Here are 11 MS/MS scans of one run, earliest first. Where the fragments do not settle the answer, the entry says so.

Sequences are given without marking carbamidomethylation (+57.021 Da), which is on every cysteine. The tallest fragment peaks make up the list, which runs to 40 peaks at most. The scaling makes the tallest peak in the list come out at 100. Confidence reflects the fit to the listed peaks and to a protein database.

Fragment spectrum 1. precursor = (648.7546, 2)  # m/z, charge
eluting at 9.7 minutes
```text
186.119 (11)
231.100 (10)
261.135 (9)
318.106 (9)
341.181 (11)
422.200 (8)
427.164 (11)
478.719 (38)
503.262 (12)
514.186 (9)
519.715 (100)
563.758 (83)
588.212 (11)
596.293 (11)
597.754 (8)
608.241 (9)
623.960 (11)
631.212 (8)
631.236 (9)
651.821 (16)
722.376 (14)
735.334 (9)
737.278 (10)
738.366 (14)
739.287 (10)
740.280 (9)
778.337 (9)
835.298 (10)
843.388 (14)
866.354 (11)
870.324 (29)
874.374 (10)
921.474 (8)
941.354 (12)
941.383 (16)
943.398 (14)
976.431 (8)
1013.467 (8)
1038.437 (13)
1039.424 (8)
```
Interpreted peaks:
  739.29 y7
  870.32 y8 +M
  941.38 y9 +A
  1038.44 y10 +P
  519.72 y10++
  427.16 y8-NH3++
  231.10 a2
Peptide: EEPAMSM[Oxidation]DAN[Deamidated]GK
Match probability: 0.55

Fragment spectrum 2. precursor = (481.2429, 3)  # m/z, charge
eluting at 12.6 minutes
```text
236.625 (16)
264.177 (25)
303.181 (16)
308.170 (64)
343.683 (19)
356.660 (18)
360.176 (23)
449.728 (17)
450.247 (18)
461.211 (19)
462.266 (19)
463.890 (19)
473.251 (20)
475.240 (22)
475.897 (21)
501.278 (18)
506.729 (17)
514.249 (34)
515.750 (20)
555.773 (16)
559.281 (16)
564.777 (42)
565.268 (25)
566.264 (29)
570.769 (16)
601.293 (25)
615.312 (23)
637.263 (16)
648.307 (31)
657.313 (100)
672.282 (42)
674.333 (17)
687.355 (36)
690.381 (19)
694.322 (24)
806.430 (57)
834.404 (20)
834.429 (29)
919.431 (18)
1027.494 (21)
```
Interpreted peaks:
  303.18 y2 +QR
  450.25 y3 +F
  565.27 y4 +D
  694.32 y5 +E
  1027.49 y8 +HT[Dehydrated]L
  514.25 y8++
  564.78 y9++ +T
  657.31 y11++ +GQ
  555.77 y9-H2O++
  648.31 y11-H2O++
  475.24 prec-H2O+++
Peptide: KGQTHT[Dehydrated]LEDFQR
Match probability: 0.80

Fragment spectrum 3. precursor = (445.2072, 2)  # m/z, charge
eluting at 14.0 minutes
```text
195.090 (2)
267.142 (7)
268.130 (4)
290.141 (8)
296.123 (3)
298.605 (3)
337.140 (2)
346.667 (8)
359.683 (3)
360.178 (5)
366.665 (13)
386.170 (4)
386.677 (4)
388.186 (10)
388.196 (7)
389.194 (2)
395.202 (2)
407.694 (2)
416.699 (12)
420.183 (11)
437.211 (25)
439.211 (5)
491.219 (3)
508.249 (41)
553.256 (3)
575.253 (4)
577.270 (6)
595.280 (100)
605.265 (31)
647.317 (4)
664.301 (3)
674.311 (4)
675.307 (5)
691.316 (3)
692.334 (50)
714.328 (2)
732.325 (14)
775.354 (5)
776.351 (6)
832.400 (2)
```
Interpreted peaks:
  290.14 y2 +DR
  437.21 y3 +F
  508.25 y4 +A
  595.28 y5 +S
  692.33 y6 +P
  346.67 y6++
  388.19 y7++ +T[Dehydrated]
  832.40 y8 +G
  416.70 y8++
  420.18 y3-NH3
  491.22 y4-NH3
  577.27 y5-H2O
  674.31 y6-H2O
  675.31 y6-NH3
  407.69 y8-H2O++
  268.13 int(T[Dehydrated]PS)
Peptide: GGT[Dehydrated]PSAFDR
Match probability: 0.90
Cleavages seen: 7 of 8

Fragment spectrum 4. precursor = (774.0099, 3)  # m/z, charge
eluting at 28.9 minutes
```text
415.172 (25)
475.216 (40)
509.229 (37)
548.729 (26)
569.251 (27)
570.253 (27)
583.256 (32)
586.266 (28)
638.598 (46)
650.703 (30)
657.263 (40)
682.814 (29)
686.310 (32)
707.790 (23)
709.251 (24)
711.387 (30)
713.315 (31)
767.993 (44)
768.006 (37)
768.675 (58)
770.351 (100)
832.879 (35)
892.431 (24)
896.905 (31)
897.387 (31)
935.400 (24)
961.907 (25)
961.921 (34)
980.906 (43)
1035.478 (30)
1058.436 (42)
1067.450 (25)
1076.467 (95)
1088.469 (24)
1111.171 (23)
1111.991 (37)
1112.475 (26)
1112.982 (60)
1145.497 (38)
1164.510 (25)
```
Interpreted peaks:
  896.91 y15++
  1076.47 y18++ +TEE
  1111.99 y19++ +A
  657.26 b6
  770.35 b7 +L
  1058.44 b9 +CQ
  509.23 y9-NH3++
  1145.50 y10-H2O
  1067.45 y18-H2O++
  768.01 prec-H2O+++
Peptide: PATEEELCQVEEGDKEDVDK
Match probability: 0.75

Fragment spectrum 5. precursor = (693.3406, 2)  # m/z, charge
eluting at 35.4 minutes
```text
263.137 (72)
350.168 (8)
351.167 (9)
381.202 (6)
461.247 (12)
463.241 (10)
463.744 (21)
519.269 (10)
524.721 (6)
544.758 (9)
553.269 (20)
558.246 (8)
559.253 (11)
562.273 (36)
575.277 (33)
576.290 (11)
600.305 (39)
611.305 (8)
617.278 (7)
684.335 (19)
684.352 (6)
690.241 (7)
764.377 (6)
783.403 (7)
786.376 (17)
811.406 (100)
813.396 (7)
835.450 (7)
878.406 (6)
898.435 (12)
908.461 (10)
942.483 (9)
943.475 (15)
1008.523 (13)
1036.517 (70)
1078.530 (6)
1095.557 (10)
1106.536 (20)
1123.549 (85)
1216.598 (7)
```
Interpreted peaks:
  263.14 y2 +PF
  350.17 y3 +S
  575.28 y5 +PQ
  786.38 y7 +PN
  942.48 y8 +R
  600.31 b5
  811.41 b7 +PN
  908.46 b8 +P
  1036.52 b9 +Q
  1123.55 b10 +S
  562.27 b10++
  558.25 y5-NH3
  1106.54 b10-NH3
  553.27 b10-H2O++
  1008.52 a9
  1095.56 a10
  684.34 prec-H2O++
Peptide: SDLQRPNPQSPF
Match probability: 0.99
Cleavages seen: 6 of 11

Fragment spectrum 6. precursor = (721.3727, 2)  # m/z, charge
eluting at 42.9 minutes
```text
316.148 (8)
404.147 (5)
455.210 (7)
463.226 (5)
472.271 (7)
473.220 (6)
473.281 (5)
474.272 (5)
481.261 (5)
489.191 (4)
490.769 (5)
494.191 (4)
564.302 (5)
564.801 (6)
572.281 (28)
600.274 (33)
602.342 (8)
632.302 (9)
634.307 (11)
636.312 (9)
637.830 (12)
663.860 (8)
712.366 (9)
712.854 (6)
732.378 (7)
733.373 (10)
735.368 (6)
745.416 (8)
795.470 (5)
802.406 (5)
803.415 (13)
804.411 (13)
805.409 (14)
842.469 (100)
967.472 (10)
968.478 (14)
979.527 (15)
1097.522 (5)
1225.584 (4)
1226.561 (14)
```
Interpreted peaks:
  745.42 y7
  842.47 y8 +P
  979.53 y9 +H
  663.86 y12++ +TVF
  316.15 b3 +DTV
  600.27 b5 +FH
  481.26 y9-H2O++
  572.28 a5
  712.37 prec-H2O++
  712.85 prec-NH3++
Peptide: DTVFHPSGAIEIR
Match probability: 0.90
Cleavages seen: 5 of 12

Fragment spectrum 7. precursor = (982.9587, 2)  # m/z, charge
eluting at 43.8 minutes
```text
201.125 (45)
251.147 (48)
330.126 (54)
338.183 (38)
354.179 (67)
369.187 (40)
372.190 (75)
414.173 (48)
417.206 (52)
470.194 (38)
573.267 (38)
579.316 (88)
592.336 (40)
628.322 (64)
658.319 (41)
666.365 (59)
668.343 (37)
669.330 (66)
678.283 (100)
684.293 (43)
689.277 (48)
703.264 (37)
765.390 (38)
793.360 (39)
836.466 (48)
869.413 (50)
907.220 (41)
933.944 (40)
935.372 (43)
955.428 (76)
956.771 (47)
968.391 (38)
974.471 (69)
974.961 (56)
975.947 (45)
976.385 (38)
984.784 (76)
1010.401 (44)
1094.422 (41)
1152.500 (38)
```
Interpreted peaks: no assignments
Peptide: unknown

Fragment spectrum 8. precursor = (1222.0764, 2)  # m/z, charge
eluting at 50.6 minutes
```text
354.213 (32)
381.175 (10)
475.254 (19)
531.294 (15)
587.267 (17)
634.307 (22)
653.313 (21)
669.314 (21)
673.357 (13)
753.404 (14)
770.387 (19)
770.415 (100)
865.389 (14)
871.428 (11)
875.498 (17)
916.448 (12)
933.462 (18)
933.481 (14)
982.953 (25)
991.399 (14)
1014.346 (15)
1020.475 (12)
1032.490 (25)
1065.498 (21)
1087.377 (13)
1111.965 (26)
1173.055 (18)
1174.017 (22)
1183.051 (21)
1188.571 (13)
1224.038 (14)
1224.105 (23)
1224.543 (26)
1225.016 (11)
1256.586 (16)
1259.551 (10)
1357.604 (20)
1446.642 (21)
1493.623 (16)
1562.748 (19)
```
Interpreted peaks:
  475.25 y4
  673.36 y6 +PT
  770.42 y7 +P
  933.48 y8 +Y
  1256.59 y10 +CY
  1357.60 y11 +T
  753.40 y7-NH3
  916.45 y8-NH3
Peptide: VNSVEGNSVSITCYYPPTSVNR
Match probability: 0.90
Cleavages seen: 6 of 21

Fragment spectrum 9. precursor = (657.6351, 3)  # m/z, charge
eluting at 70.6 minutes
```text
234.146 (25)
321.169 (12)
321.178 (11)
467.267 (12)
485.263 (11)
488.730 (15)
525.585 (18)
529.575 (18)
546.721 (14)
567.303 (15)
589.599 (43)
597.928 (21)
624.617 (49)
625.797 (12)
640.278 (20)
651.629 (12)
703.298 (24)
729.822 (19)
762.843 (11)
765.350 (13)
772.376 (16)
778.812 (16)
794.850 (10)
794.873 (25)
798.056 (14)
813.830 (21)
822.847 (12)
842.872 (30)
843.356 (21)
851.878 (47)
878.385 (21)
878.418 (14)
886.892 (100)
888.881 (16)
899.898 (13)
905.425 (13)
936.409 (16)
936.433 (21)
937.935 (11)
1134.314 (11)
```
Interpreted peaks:
  234.15 y2 +SK
  321.18 y3 +S
  567.30 y5 +FV
  729.82 y13++
  765.35 y14++ +A
  886.89 y17++ +ADG
  936.43 y18++ +V
  624.62 y18+++
  842.87 y16-NH3++
  878.39 y17-NH3++
  651.63 prec-H2O+++
Peptide: VVADGAGLPGEDWVFVSSK + a calcium ion in place of two protons (+37.947 Da) (site open)
Match probability: 0.30

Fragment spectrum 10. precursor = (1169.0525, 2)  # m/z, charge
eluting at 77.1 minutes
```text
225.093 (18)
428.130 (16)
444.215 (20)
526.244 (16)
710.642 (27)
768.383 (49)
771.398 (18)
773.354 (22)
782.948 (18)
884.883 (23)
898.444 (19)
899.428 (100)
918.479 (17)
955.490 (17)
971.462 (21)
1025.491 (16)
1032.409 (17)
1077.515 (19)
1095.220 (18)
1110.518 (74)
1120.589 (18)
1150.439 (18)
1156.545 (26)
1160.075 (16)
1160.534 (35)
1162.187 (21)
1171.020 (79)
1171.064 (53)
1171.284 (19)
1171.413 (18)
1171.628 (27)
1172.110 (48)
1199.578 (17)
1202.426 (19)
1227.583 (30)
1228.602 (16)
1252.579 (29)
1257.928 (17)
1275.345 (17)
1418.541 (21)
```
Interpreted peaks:
  444.22 y4
  898.44 y9
  1110.52 y11 +PD
  1252.58 y13 +AA
  768.38 b7
  899.43 b8 +M
  1156.55 b10 +WA
  1227.58 b11 +A
  1160.53 prec-NH3++
Peptide: DSQNPLLMWAAPDPATGQN[Deamidated]GPR
Match probability: 0.25
Other possibilities: DSQNPLLMWAAPDPATGQNGPR[Deamidated], 0.15
These differ only in where the modification sits.

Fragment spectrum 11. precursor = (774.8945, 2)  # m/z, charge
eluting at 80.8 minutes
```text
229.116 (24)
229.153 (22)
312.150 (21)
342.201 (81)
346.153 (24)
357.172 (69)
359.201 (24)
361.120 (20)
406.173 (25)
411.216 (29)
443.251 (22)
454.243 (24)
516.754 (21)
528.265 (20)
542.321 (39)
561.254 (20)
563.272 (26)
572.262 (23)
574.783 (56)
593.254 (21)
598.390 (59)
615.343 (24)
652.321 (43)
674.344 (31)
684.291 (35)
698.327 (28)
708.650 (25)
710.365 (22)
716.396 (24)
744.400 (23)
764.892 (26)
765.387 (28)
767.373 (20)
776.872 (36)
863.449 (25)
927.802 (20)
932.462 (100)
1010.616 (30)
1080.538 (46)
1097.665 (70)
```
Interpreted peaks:
  932.46 y7
  229.12 b2 +LD
  357.17 b4 +AG
  716.40 b7 +LFV
  652.32 y11-NH3++
Peptide: LDAGLFVLQHICY
Match probability: 0.50

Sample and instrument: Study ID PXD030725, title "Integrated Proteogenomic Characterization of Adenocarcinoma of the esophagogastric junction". Organism: Homo sapiens. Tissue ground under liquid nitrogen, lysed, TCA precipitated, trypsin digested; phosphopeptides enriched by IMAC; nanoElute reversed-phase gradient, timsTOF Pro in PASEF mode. The enzyme used for digestion was trypsin.